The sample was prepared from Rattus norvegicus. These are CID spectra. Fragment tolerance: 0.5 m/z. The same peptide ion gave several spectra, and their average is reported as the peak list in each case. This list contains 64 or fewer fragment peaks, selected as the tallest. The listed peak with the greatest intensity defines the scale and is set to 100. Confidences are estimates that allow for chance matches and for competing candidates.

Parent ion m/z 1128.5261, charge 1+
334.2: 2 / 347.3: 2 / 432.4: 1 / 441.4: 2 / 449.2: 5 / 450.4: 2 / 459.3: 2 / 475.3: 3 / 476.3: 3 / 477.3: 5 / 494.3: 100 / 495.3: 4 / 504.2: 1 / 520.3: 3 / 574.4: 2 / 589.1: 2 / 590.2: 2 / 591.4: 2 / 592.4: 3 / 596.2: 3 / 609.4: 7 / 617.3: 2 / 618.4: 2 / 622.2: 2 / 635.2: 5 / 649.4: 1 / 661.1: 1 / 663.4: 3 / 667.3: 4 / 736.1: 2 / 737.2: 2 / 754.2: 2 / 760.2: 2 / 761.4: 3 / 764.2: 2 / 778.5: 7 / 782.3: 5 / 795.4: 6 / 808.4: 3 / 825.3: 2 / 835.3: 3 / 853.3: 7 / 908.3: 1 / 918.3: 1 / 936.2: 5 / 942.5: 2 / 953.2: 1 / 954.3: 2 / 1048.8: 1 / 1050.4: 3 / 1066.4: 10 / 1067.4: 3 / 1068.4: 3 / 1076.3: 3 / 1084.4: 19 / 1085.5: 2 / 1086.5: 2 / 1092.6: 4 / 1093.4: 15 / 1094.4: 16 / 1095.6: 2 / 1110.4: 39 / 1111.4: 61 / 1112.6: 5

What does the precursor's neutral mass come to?
That works out to 1127.519 Da: (m/z − 1.00728) × 1.

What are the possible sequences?
WFWDFATR - 0.99

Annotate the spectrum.
y4	494.3
y4 13C	495.3
y6	795.4
y7	942.5
parent-H2O	1110.4